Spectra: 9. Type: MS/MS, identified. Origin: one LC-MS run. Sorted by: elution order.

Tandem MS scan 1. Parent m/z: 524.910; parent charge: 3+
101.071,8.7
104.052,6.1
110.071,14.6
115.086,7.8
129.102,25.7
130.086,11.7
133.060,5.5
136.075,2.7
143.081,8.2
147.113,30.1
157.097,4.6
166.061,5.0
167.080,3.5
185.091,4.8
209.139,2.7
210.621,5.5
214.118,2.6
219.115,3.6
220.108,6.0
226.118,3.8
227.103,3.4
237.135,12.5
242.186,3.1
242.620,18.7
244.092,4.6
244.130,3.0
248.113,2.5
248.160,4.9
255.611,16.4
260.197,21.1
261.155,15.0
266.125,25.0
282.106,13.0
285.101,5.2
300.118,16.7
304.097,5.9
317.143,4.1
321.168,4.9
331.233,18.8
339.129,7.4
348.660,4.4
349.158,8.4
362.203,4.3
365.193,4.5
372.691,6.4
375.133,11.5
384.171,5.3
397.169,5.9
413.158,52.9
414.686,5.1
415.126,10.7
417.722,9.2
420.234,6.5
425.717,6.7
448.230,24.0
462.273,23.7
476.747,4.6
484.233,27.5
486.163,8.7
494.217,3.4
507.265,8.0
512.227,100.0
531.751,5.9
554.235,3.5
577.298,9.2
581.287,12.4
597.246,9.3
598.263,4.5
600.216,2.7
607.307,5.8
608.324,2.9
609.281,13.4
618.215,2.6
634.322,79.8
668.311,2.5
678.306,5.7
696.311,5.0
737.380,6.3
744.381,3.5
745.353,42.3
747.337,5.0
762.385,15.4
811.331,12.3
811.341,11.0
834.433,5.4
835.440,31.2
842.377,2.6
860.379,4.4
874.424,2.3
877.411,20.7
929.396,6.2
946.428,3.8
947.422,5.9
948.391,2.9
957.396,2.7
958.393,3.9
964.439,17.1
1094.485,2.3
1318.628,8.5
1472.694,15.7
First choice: AGHM(+15.99)VPSDQGDMALK
Probability correct: 99%
Calculated monoisotopic mass: 1571.7072 Da
Explained peaks:
- a2, 101.071
- imm M, 104.052
- imm H, 110.071
- y1-H2O, 129.102
- y1-NH3, 130.086
- y1, 147.113
- internal-PS-CO, 157.097
- internal-PS-H2O, 167.080
- internal-PS, 185.091
- y2-H2O, 242.186
- internal-DQ, 244.092
- b3-H2O, 248.113
- y2, 260.197
- b3, 266.125
- internal-PSD-H2O, 282.106
- internal-HM(+15.99), 285.101
- internal-PSD, 300.118
- internal-GDM, 304.097
- y3, 331.233
- b7++, 348.660
- y7-H2O++, 372.691
- internal-GDMA, 375.133
- internal-HM(+15.99)V, 384.171
- b8-H2O++, 397.169
- b4, 413.158
- b5-CH4SO, 448.230
- y4, 462.273
- a5, 484.233
- b5-H2O, 494.217
- b5, 512.227
- y5, 577.298
- a6, 581.287
- b6, 609.281
- y6, 634.322
- b7-H2O, 678.306
- b7, 696.311
- y7-NH3, 745.353
- b8-CH4SO, 747.337
- y7, 762.385
- b8, 811.341
- y8-NH3, 860.379
- y8, 877.411
- y9-H2O, 946.428
- y9-NH3, 947.422
- y9, 964.439

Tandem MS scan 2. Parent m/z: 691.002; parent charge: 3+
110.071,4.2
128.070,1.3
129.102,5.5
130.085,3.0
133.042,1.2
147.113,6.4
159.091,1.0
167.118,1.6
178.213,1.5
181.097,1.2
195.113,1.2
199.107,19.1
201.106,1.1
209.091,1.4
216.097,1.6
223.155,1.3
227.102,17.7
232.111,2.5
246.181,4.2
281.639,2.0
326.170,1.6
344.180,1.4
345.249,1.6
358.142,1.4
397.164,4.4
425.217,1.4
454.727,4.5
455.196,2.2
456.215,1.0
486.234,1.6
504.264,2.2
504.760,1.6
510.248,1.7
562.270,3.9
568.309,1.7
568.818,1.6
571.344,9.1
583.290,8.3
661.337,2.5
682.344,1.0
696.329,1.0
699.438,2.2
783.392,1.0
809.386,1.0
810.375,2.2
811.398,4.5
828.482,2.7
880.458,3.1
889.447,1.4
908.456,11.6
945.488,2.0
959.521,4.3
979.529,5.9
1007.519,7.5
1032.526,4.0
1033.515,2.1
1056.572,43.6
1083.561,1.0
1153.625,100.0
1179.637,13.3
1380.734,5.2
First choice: C(+57.02)VHIWNTQSGNLVHSYR
Probability correct: 90%
Calculated monoisotopic mass: 2069.9854 Da
Explained peaks:
- imm H, 110.071
- a1, 133.042
- imm W, 159.091
- a2, 232.111
- y4++, 281.639
- b3, 397.164
- y3, 425.217
- b7++, 456.215
- b4, 510.248
- y4, 562.270
- y5, 661.337
- b5, 696.329
- b6, 810.375
- y8, 945.488
- y9, 1032.526

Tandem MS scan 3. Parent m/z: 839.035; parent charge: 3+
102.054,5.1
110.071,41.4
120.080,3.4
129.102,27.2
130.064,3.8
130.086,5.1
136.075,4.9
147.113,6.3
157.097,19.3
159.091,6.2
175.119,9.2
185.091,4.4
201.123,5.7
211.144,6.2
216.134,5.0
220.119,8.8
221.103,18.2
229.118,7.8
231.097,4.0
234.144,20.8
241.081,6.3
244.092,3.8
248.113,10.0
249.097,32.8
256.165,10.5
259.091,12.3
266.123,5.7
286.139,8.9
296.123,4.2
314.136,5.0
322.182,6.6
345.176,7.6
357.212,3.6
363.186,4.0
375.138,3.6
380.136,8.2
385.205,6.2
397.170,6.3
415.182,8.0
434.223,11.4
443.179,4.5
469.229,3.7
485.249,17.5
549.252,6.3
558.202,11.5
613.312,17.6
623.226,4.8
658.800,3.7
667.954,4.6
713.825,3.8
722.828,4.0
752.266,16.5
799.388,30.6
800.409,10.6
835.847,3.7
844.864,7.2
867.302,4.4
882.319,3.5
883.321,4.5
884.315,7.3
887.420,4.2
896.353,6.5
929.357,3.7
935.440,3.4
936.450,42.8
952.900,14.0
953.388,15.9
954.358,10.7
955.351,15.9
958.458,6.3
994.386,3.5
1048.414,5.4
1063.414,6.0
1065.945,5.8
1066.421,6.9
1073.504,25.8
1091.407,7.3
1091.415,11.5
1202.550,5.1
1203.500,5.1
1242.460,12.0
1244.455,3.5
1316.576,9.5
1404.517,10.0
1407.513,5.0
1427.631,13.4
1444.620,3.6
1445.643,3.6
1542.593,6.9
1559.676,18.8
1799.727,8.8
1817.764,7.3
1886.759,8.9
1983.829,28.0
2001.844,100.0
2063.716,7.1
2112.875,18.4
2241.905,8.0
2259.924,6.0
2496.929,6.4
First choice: VGVEEPSEEDQNEHHWQYFR
Probability correct: 99%
Calculated monoisotopic mass: 2514.0836 Da
Explained peaks:
- imm E, 102.054
- imm H, 110.071
- imm F, 120.080
- a2, 129.102
- imm Y, 136.075
- b2, 157.097
- imm W, 159.091
- y1, 175.119
- internal-PS, 185.091
- internal-VE-CO, 201.123
- internal-VE, 229.118
- internal-EE-CO, 231.097
- internal-EE-H2O, 241.081
- internal-DQ, 244.092
- b3, 256.165
- internal-EE, 259.091
- internal-GVE, 286.139
- internal-EPS-H2O, 296.123
- internal-EPS, 314.136
- y2, 322.182
- a4, 357.212
- b4, 385.205
- internal-GVEE, 415.182
- internal-EEPS, 443.179
- y3, 485.249
- internal-PSEED, 558.202
- y4, 613.312
- y9++, 658.800
- y10-H2O++, 713.825
- y10++, 722.828
- y5, 799.388
- y12-H2O++, 835.847
- y12++, 844.864
- y6, 936.450
- y14++, 952.900
- y16++, 1065.945
- y7, 1073.504
- y8, 1202.550
- y9, 1316.576
- y10-NH3, 1427.631
- y11, 1559.676
- y13-H2O, 1799.727
- y13, 1817.764
- y14-H2O, 1886.759
- y15-H2O, 1983.829
- y15, 2001.844
- y16-H2O, 2112.875
- y17-H2O, 2241.905
- y17, 2259.924

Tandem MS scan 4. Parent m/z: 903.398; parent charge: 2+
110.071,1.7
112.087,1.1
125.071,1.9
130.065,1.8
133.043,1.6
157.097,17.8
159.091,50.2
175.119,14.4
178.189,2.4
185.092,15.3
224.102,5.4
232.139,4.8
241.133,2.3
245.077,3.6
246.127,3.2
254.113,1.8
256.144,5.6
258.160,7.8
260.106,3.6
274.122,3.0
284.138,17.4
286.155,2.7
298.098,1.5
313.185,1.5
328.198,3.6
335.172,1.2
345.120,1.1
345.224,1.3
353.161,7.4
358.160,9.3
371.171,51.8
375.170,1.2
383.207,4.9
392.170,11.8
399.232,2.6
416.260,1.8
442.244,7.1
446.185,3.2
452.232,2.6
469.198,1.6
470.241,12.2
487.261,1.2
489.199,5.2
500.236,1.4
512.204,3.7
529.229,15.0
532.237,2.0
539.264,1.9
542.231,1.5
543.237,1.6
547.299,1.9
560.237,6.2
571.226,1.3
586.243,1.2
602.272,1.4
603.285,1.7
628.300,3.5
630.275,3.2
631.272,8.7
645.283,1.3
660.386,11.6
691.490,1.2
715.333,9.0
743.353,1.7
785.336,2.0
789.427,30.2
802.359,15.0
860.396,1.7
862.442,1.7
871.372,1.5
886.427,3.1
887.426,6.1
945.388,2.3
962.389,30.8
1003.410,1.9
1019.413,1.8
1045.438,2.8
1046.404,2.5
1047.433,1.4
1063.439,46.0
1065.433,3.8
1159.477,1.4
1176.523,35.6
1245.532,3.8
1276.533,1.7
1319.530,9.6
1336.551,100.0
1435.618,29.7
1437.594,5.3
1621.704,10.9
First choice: SPWVC(+57.02)LTC(+57.02)SSVHC(+57.02)GR
Probability correct: 99%
Calculated monoisotopic mass: 1804.7807 Da
Explained peaks:
- imm H, 110.071
- imm R-NH3, 112.087
- imm C(cam), 133.043
- a2, 157.097
- imm W, 159.091
- y1, 175.119
- b2, 185.092
- y2, 232.139
- internal-C(+57.02)L-CO, 246.127
- internal-PW-CO, 256.144
- internal-WV-CO, 258.160
- internal-VC(+57.02), 260.106
- internal-C(+57.02)L, 274.122
- internal-PW, 284.138
- internal-WV, 286.155
- internal-HC(+57.02), 298.098
- b3-H2O, 353.161
- b3, 371.171
- internal-C(+57.02)LT, 375.170
- internal-PWV, 383.207
- y3, 392.170
- a4, 442.244
- internal-WVC(+57.02), 446.185
- b4-H2O, 452.232
- b4, 470.241
- y4-NH3, 512.204
- y4, 529.229
- internal-PWVC(+57.02), 543.237
- a5, 602.272
- y5, 628.300
- b5, 630.275
- y6, 715.333
- b6, 743.353
- y7-NH3, 785.336
- y7, 802.359
- y8, 962.389
- y9-H2O, 1045.438
- y9-NH3, 1046.404
- y9, 1063.439
- y10, 1176.523
- y11-NH3, 1319.530
- y11, 1336.551
- y12, 1435.618
- y13, 1621.704

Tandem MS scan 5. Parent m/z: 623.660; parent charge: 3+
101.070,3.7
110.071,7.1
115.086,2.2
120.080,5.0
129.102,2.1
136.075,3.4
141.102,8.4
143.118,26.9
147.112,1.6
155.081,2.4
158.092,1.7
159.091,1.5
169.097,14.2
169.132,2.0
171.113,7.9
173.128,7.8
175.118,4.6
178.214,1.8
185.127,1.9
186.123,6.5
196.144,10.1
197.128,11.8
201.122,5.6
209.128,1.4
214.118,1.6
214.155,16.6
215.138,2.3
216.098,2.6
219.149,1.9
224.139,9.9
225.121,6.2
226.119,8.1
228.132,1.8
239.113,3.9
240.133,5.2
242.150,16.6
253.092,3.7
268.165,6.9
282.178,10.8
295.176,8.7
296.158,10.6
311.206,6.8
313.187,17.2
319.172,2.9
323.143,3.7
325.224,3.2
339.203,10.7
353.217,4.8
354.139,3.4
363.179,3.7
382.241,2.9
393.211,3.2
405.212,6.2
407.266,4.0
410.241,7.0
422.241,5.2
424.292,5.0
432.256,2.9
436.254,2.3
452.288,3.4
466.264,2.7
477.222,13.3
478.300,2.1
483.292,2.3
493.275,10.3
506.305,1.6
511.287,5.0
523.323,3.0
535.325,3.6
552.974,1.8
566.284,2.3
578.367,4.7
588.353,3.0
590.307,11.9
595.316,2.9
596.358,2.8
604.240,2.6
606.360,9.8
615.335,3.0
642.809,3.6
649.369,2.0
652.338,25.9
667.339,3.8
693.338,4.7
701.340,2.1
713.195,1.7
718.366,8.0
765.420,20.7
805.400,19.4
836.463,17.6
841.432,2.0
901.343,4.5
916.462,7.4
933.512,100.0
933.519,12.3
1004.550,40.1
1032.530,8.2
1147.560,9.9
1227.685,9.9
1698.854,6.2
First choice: GLSILTHDVQSQLNMGR
Probability correct: 99%
Calculated monoisotopic mass: 1867.9574 Da
Explained peaks:
- imm Q, 101.070
- imm H, 110.071
- a2, 143.118
- y1-NH3, 158.092
- b2, 171.113
- y1, 175.118
- y4++, 239.113
- b3-H2O, 240.133
- b4-H2O, 353.217
- internal-THD, 354.139
- y3, 363.179
- y4, 477.222
- y5, 590.307
- y11++, 642.809
- y12++, 693.338
- y6-NH3, 701.340
- y6, 718.366
- y7, 805.400
- y15-NH3++, 841.432
- y9, 1032.530
- y10, 1147.560
- y15, 1698.854

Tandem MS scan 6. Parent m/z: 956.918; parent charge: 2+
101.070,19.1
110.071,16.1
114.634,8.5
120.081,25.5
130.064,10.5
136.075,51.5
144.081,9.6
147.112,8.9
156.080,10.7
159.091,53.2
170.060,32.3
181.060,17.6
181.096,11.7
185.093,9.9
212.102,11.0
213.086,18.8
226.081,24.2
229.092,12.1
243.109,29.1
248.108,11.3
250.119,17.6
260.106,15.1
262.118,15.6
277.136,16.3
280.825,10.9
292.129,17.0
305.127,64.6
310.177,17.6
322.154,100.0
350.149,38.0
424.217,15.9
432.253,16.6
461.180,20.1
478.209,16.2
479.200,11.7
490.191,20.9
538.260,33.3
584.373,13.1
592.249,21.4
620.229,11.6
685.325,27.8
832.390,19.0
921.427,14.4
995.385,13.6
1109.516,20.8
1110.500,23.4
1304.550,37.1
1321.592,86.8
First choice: WYQNPDYNFFNNYK
Probability correct: 99%
Calculated monoisotopic mass: 1911.8216 Da
Explained peaks:
- imm Q, 101.070
- imm F, 120.081
- imm Y, 136.075
- y1, 147.112
- imm W, 159.091
- internal-PD-CO, 185.093
- internal-NP, 212.102
- internal-PD, 213.086
- internal-NN, 229.092
- internal-QN, 243.109
- internal-NF, 262.118
- internal-YQ, 292.129
- y2, 310.177
- a2, 322.154
- b2, 350.149
- y3, 424.217
- b3-NH3, 461.180
- b3, 478.209
- internal-NPDY, 490.191
- y4, 538.260
- b4, 592.249
- y5, 685.325
- y6, 832.390
- y8, 1109.516
- y10-NH3, 1304.550
- y10, 1321.592

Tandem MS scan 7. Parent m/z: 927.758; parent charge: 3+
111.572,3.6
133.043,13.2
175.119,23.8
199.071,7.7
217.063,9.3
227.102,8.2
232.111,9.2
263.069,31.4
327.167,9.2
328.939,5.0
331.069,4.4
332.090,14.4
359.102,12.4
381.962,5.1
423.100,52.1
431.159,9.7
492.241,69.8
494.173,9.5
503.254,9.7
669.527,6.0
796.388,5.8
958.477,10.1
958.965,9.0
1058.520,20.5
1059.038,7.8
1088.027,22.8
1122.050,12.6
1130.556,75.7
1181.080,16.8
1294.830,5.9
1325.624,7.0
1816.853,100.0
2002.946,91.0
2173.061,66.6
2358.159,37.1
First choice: M(+15.99)DC(+57.02)VSGLSVPEVLEEDRELDSTER
Probability correct: 90%
Calculated monoisotopic mass: 2780.2481 Da
Explained peaks:
- imm C(cam), 133.043
- y1, 175.119
- b2-CH4SO, 199.071
- internal-PE, 227.102
- b2, 263.069
- b3-CH4SO, 359.102
- b3, 423.100
- y4, 492.241
- y8++, 503.254
- y16++, 958.477
- y18++, 1058.520
- y20-NH3++, 1122.050
- y20++, 1130.556
- y15, 1816.853
- y17, 2002.946
- y19, 2173.061

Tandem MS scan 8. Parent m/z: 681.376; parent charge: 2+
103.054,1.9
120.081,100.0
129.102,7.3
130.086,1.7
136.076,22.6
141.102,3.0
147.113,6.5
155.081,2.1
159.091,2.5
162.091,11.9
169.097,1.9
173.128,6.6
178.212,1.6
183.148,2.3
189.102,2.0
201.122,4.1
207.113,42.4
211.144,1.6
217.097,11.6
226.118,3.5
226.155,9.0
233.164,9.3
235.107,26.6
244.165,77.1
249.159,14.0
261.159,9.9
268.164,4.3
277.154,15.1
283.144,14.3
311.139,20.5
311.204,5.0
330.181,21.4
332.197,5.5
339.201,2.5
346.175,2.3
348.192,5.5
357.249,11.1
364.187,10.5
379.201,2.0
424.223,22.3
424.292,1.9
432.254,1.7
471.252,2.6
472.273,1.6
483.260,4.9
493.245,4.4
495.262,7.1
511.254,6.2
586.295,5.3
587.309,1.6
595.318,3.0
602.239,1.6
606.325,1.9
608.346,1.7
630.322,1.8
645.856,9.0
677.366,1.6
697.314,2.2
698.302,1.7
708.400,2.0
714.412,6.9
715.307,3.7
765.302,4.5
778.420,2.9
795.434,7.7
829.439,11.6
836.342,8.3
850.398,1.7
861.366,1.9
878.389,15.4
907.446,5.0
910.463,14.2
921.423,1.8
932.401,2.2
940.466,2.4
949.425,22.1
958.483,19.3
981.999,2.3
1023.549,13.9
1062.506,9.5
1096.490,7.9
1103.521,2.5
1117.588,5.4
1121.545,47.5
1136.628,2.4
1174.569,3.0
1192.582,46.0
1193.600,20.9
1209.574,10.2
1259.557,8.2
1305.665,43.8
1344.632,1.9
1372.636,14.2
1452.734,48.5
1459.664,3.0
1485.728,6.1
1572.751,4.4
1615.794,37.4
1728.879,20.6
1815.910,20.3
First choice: APGLLDSLYGTVR
Probability correct: 90%
Calculated monoisotopic mass: 1360.7351 Da
Explained peaks:
- imm Y, 136.076
- a2, 141.102
- b2, 169.097
- b3, 226.118
- a4, 311.204
- b4, 339.201
- y4, 432.254
- y5, 595.318
- y12++, 645.856
- y6, 708.400
- y7, 795.434
- y8, 910.463
- y9, 1023.549
- y10, 1136.628

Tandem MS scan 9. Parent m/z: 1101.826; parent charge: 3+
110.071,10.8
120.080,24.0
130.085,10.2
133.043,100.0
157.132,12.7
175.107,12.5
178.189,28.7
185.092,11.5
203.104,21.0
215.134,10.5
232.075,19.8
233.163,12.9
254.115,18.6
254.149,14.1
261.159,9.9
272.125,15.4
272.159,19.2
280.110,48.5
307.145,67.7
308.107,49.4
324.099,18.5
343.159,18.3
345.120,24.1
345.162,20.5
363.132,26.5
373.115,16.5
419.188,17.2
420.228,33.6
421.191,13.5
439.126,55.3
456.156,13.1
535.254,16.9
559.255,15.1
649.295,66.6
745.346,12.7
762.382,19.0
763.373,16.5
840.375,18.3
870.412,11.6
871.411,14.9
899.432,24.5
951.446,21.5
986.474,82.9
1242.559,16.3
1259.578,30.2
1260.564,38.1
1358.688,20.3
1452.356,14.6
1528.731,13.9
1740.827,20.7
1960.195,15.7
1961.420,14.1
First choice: TTC(+57.02)FLSALAC(+57.02)YDC(+57.02)PDGLVC(+57.02)LSHINDLC(+57.02)K
Probability correct: 90%
Calculated monoisotopic mass: 3302.4538 Da
Explained peaks:
- imm H, 110.071
- imm F, 120.080
- y1-NH3, 130.085
- imm C(cam), 133.043
- a2, 175.107
- b2-H2O, 185.092
- b2, 203.104
- internal-AC(+57.02), 232.075
- internal-FL-CO, 233.163
- internal-LSA-H2O, 254.149
- internal-FL, 261.159
- internal-LSA, 272.159
- internal-C(+57.02)F-CO, 280.110
- y2, 307.145
- internal-C(+57.02)F, 308.107
- internal-C(+57.02)Y, 324.099
- internal-IND, 343.159
- b3-H2O, 345.120
- b3, 363.132
- internal-DC(+57.02)P, 373.115
- y3, 420.228
- internal-C(+57.02)FL, 421.191
- internal-C(+57.02)YD, 439.126
- y4, 535.254
- y5, 649.295
- y6-NH3, 745.346
- y6, 762.382
- y7, 899.432
- y8, 986.474
- y10-NH3, 1242.559
- y10, 1259.578
- y13, 1528.731
- y15, 1740.827

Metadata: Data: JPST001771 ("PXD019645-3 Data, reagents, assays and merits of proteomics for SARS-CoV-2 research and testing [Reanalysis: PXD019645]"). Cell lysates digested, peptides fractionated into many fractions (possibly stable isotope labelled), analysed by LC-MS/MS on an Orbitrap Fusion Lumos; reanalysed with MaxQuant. Recorded for this sample: material: cells. Proteolysis was carried out with trypsin. Instrument = Orbitrap Fusion Lumos.